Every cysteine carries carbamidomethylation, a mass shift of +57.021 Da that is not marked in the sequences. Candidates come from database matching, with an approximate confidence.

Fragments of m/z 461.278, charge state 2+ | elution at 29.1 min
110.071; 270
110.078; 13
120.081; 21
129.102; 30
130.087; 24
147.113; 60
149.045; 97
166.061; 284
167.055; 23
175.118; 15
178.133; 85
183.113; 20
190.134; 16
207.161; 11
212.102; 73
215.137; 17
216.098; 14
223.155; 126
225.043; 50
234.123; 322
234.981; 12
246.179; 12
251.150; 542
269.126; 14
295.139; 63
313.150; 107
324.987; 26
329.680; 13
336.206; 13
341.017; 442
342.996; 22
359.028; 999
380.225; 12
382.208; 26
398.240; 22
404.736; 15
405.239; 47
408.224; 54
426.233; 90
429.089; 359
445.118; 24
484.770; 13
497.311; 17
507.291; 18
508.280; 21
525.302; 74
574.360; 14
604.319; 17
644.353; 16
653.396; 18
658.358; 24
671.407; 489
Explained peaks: 110.071 (H immonium) | 129.102 (y1-H2O) | 130.087 (y1-NH3) | 147.113 (y1) | 223.155 (a2) | 246.179 (y2) | 251.150 (b2) | 295.139 (internal PNT-H2O) | 313.150 (internal PNT) | 336.206 (y6++) | 404.736 (y7++) | 426.233 (internal PNTL) | 525.302 (internal PNTLV) | 574.360 (y5) | 653.396 (y6-H2O) | 658.358 (b6-H2O) | 671.407 (y6)
Possible identities:
1. IHPNTLVK (0.98)
Formula: C42H72N12O11
Intensity explained: 38%
Bond coverage: 5 of 7
Protein's organism: Homo sapiens

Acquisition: The sample derives from Homo sapiens. The enzyme used for digestion was trypsin. Fragmentation method: HCD.